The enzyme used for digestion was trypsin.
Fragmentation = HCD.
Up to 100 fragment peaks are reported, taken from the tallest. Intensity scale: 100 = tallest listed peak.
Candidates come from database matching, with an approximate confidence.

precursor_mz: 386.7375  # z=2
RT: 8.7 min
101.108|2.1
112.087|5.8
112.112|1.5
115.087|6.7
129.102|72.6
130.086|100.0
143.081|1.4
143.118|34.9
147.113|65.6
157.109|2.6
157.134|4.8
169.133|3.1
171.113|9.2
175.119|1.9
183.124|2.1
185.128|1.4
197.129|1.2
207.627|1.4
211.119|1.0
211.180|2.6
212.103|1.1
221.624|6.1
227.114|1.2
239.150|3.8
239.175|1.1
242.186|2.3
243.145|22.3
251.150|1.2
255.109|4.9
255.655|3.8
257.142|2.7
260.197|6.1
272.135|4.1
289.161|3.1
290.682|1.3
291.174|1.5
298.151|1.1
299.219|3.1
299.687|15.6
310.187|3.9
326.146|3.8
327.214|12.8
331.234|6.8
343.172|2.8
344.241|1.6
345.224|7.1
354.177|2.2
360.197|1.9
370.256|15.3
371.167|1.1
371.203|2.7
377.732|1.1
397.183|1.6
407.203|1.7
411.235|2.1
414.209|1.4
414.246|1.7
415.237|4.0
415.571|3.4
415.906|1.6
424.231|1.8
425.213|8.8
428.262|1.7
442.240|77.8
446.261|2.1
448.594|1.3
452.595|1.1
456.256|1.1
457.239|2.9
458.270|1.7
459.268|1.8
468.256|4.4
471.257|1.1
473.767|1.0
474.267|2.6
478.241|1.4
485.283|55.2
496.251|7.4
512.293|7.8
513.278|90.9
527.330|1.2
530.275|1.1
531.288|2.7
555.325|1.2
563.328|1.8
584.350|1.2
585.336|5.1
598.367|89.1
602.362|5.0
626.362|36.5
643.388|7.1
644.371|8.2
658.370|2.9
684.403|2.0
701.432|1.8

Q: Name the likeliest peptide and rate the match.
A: AVRDALK
Confidence: 0.99

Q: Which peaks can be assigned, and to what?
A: 130.086 is y(1)-NH3, 513.278 is b(5), 598.367 is a(6), 442.240 is b(4), 129.102 is y(1)-H2O, 147.113 is y(1), 485.283 is a(5), 626.362 is b(6), 143.118 is a(2), 327.214 is b(3), 171.113 is b(2), 425.213 is b(4)-NH3, 496.251 is b(5)-NH3, 331.234 is y(3), 221.624 is b(4) 2+, 260.197 is y(2), 112.087 is imm. R-NH3, 585.336 is y(5)-NH3, 602.362 is y(5), 157.134 is int(AL-CO), 272.135 is int(RD), 310.187 is b(3)-NH3, 299.219 is a(3), 343.172 is int(RDA), 257.142 is b(5) 2+, 371.203 is int(VRD), 242.186 is y(2)-H2O, 101.108 is imm. K, 446.261 is y(4), 684.403 is y(6)-NH3, 424.231 is b(4)-H2O, 701.432 is y(6), 414.246 is a(4), 185.128 is int(AL), 584.350 is y(5)-H2O, 456.256 is int(RDAL), 377.732 is parent-H2O 2+

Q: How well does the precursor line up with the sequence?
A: That is an error of +0.2 ppm, since the calculated m/z is 386.7374.

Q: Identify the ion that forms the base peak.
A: m/z 130.086 is due to y(1)-NH3, that is, the last residue (K), charge 1+ after loss of ammonia.

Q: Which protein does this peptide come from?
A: ATP synthase F(1) complex subunit epsilon, mitochondrial (Atp5f1e, P56382), residues 22 to 28.